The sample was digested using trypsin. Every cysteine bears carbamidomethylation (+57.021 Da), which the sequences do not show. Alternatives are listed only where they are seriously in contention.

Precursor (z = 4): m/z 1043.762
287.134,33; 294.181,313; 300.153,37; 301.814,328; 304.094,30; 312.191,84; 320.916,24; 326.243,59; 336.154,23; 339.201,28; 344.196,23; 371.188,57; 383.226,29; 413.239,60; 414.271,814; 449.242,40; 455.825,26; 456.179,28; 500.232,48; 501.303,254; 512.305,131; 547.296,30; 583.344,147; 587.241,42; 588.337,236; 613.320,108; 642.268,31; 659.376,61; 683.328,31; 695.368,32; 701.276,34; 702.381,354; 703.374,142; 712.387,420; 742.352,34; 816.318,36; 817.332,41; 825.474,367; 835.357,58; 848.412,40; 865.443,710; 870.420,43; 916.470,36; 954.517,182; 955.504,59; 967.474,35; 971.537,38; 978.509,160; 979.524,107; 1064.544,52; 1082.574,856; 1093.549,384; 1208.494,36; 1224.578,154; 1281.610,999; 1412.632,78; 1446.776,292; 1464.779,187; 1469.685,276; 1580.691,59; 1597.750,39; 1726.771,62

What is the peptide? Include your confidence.
VLLGEAEIEQPITAYIFTGQGSQEQGMGMDLYNSSPVAK (99%)

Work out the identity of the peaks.
internal-TGQ	287.13
internal-PIT-H2O	294.18
internal-LGE	300.15
internal-GMD	304.09
internal-PIT	312.19
b_3	326.24
internal-TAY	336.15
internal-QPI	339.20
internal-PITA	383.23
internal-LLGE	413.24
y_4	414.27
internal-ITAY	449.24
internal-EIEQ	500.23
y_5	501.30
b_5	512.31
b_6	583.34
y_6	588.34
internal-PITAYI	659.38
y_7	702.38
b_7	712.39
b_8	825.47
y_8-NH3	848.41
y_8	865.44
b_9	954.52
y_9	978.51
b_10-H2O	1064.54
b_10	1082.57
y_10	1093.55
y_11	1224.58
y_12	1281.61
y_13	1412.63
b_14-H2O	1446.78
b_14	1464.78
y_14	1469.69
y_15-NH3	1580.69
y_15	1597.75
y_16	1726.77

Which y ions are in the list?
y4, y5, y6, y7, y8, y9, y10, y11, y12, y13, y14, y15 and y16.

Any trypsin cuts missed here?
Zero missed sites.

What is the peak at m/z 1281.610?
m/z 1281.610 is identified as y_12, representing the last 12 residues (GMDLYNSSPVAK), charge 1+.